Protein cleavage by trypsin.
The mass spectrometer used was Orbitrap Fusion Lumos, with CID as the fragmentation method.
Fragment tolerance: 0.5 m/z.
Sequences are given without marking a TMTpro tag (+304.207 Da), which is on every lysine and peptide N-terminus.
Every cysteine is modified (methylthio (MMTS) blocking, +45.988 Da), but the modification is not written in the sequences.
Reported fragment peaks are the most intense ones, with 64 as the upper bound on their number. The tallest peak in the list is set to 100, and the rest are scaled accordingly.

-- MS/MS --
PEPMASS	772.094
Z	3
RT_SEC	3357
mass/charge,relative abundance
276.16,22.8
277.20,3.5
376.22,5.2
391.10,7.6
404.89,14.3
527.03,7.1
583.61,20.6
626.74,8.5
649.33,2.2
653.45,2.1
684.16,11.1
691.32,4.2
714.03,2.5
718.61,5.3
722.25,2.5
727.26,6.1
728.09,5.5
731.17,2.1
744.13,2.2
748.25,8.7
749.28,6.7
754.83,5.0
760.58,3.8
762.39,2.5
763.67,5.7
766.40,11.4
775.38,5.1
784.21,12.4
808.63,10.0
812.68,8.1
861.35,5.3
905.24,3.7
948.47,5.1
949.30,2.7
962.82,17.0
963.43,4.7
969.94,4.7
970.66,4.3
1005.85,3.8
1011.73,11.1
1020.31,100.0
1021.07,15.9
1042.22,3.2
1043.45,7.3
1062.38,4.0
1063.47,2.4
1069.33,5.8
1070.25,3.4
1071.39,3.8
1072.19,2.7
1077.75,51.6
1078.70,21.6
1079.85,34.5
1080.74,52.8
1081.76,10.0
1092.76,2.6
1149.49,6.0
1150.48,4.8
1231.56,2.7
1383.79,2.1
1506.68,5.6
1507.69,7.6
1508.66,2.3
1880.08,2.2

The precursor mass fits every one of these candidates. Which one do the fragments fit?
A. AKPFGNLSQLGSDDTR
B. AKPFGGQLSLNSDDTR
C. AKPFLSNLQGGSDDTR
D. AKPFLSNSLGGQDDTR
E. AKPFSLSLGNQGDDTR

D fits best.

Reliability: 0.99
Identified fragments: 1020.31 b14^2+; 276.16 y2; 583.61 b5^2+; 962.82 b13^2+; 404.89 b2^2+; 784.21 b9^2+; 766.40 precursor-18^3+; 684.16 b7^2+; 808.63 b2; 748.25 y7; 626.74 b6^2+; 812.68 b10^2+; 391.10 y3; 527.03 b4^2+; 727.26 b8^2+; 1149.49 y11; 1506.68 y14; 861.35 y8; 376.22 b1; 948.47 y9; 1150.48 y11 isotope; 969.94 y15^2+; 691.32 y6; 1062.38 y10; 905.24 b12^2+; 949.30 y9 isotope; 1063.47 y10 isotope; 731.17 y7-17